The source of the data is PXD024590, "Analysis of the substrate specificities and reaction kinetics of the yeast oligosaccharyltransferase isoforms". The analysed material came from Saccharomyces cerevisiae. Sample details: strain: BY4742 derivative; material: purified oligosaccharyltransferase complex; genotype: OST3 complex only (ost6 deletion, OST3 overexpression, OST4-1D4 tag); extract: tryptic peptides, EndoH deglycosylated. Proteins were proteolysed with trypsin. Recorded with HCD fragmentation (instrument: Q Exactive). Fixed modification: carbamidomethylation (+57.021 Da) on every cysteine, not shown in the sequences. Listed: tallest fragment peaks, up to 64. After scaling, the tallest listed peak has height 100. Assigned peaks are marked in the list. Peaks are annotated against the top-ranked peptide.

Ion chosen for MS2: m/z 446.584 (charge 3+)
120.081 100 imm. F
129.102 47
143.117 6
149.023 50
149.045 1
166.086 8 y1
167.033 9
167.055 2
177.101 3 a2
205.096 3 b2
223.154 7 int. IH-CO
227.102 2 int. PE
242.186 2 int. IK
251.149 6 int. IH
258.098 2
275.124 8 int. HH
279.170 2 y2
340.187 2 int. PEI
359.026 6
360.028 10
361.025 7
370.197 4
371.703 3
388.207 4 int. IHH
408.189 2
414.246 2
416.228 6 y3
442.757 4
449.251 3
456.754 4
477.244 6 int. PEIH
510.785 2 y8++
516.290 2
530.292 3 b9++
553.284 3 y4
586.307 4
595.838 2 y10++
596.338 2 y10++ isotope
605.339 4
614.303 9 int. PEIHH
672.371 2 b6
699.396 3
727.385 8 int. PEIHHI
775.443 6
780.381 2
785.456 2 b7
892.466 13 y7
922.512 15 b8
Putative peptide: FGIKPEIHHIF
Certainty: 0.99
PTMs: none | Explained intensity: 55% | Backbone bonds with an ion: 9 of 10 | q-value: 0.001 | Protein: Dolichyl-diphosphooligosaccharide--protein glycosyltransferase subunit SWP1 (SWP1, Q02795) | Taxon: Saccharomyces cerevisiae | Order not fixed by the main ion series: P5-E6